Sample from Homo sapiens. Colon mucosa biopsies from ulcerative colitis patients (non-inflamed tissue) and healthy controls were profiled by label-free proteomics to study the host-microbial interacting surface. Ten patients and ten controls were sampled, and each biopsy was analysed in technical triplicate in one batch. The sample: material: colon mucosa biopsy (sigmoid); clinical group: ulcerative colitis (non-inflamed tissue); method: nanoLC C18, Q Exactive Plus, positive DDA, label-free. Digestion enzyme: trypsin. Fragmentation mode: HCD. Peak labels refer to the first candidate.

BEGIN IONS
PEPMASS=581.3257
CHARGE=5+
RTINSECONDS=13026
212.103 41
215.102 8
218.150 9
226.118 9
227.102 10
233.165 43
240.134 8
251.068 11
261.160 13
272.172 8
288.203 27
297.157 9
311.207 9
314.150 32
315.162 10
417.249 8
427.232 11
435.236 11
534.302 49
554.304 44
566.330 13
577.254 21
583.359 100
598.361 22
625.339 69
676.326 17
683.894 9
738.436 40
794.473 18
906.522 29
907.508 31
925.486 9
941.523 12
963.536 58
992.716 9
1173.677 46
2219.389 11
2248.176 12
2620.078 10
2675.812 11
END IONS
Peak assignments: y2 (288.20) | y3 (417.25) | y4 (554.30) | y5 (625.34) | y6 (738.44) | y8 (906.52) | y9 (963.54) | y11 (1173.68) | b6 (583.36) | b9 (941.52) | b15³⁺ (534.30) | b6-NH3 (566.33) | internal-NP (212.10) | internal-VD (215.10) | internal-GPA (226.12) | internal-EP (227.10) | internal-FL-CO (233.17) | internal-FL (261.16)
Possible sequences:
  GGLKLNPNFLVDFGKEPLGPALAHELR (prob. 90%)
Elemental formula: C134H212N36O36; Organism: Homo sapiens; Observed mass: 2901.592 Da